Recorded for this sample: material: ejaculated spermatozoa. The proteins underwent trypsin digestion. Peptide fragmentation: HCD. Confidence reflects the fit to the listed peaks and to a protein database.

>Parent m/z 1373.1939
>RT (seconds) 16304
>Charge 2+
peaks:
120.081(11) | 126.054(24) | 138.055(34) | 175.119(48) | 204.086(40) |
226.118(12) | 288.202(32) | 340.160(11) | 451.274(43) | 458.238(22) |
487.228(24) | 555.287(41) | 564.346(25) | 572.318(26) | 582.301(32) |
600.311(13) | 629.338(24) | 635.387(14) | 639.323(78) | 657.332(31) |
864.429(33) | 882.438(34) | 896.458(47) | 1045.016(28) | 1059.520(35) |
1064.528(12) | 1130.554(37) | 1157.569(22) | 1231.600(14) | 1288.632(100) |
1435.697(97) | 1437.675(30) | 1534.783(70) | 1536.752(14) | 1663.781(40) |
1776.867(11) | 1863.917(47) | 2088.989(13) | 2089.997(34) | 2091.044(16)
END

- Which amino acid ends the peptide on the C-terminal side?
  It is arginine (R).

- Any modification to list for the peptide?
  Modified: yes (carbamidomethylation on C21).

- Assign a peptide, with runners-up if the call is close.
  LGFGGPAGPGASLEVFGTAYC[+57.0215]TALYLR
Probability correct: 99%

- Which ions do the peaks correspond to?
  120.081 -> immonium F, 175.119 -> y1, 226.118 -> int GPA, 288.202 -> y2, 564.346 -> y4, 572.318 -> a7, 582.301 -> b7-H2O, 600.311 -> b7, 629.338 -> a8, 635.387 -> y5, 639.323 -> b8-H2O, 657.332 -> b8, 864.429 -> b11-H2O, 882.438 -> b11, 896.458 -> y7, 1045.016 -> y19++, 1059.520 -> y8, 1064.528 -> y20-H2O++, 1130.554 -> y9, 1157.569 -> y22++, 1231.600 -> y10, 1288.632 -> y11, 1435.697 -> y12, 1534.783 -> y13, 1663.781 -> y14, 1776.867 -> y15, 1863.917 -> y16, 2088.989 -> y19

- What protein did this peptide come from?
  Glycerol-3-phosphate phosphatase (PGP, A6NDG6), residues 84 to 110.